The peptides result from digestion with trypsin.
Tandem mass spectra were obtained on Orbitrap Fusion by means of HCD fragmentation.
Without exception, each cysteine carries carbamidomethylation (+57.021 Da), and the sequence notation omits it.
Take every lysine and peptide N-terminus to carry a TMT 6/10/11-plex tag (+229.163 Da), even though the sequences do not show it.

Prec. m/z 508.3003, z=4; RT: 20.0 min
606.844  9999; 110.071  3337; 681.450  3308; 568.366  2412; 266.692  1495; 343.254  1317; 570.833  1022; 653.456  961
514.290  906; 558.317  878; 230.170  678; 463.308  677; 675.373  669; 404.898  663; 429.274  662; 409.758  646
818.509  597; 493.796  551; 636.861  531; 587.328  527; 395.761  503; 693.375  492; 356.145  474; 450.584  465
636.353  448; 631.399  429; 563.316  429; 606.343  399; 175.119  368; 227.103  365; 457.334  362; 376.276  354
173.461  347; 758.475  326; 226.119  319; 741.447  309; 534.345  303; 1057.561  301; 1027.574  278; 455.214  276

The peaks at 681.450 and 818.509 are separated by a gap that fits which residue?
A gap of 137.059 fits histidine (H), residue mass 137.059.

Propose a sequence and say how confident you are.
IPQIHPEEVPEKR (confidence 0.99)

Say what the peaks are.
110.071 H immonium, 175.119 y1, 226.119 internal PQ, 227.103 internal PE, 230.170 whole tag, 266.692 y2 2+, 343.254 b1, 356.145 internal PEE, 404.898 y8 3+, 409.758 b5 2+, 429.274 y5 2+, 450.584 y9 3+, 455.214 internal PEEV, 493.796 y6 2+, 514.290 b7-NH3 2+, 558.317 y7 2+, 563.316 y12 3+, 568.366 b3, 587.328 b8 2+, 606.844 y8 2+, 636.861 b9 2+, 653.456 a4, 675.373 y9 2+, 681.450 b4, 741.447 y4-NH3, 758.475 y4, 818.509 b5, 1027.574 b7-NH3

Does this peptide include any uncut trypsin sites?
Cleavage did not occur after K12; the total is 1.

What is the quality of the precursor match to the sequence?
That is an error of -0.3 ppm, since the calculated m/z is 508.3004.

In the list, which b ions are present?
b1, b3, b4, b5, b8 and b9.

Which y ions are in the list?
y1, y2, y4, y5, y6, y7, y8, y9 and y12.